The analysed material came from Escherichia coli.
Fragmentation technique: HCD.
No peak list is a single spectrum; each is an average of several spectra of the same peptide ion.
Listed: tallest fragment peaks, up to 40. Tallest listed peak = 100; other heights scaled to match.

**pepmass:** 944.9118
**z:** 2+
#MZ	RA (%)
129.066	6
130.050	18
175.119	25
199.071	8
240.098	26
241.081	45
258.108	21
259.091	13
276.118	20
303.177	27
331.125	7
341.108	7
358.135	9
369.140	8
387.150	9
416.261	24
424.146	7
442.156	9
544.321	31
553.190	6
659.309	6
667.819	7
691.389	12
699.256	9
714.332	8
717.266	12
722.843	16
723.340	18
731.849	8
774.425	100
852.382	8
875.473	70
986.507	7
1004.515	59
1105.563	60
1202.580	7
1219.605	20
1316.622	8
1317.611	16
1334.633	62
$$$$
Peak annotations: y1 +R 175.119 | y2 +Q 303.177 | y3 +I 416.261 | y4 +Q 544.321 | y5 +F 691.389 | y6-H2O 774.425 | y7-CH4SO 875.473 | y8-CH4SO 1004.515 | y9-CH4SO 1105.563 | y10-CH4SO 1219.605
Peptide matches:
1. M[+15.9949]SEQNNTEM[+15.9949]TFQIQR: 0.90
Modifications: oxidation on M1 and oxidation on M9 | Molecular formula: C75H121N23O30S2 | Taxon: Escherichia coli